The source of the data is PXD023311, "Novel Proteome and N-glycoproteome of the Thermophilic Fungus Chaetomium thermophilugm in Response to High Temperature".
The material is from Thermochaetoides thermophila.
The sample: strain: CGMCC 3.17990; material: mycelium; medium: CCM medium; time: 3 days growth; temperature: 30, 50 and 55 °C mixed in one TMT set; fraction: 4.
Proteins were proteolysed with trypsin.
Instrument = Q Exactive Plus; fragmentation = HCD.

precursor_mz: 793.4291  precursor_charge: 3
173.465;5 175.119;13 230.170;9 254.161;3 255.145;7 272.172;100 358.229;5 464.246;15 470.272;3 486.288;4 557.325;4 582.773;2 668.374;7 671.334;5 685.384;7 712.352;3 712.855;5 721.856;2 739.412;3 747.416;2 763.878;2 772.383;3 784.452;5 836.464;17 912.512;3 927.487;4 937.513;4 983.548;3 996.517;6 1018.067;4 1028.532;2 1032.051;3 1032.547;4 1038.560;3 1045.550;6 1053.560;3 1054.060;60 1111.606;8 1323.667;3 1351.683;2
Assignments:
272.172	y2
1054.060	b17^2
175.119	y1
230.170	intact tag
1111.606	b8
685.384	b4
255.145	y2-17
1045.550	b17-17^2
358.229	b1
784.452	b5
671.334	y6-17
486.288	b2
557.325	b3
937.513	b15-17^2
912.512	b6
772.383	y7-17
983.548	b7
254.161	y2-18
Best hit: (+229.16)-QQAQVQAQPQRPTTVTDPR
Match probability: 0.99
Modified residues: a TMT 6/10/11-plex tag on the N-terminus; Formula: C97[13C]4H169N32[15N]O33; Monoisotopic mass: 2377.2665 Da; Error: -0.4 ppm; Matched intensity: 71%; Bond coverage: 10 of 18; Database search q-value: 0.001; From protein: F-box domain-containing protein (CTHT_0067270, G0SGR3); Species: Chaetomium thermophilum; Residues the ladder does not order: P9-D17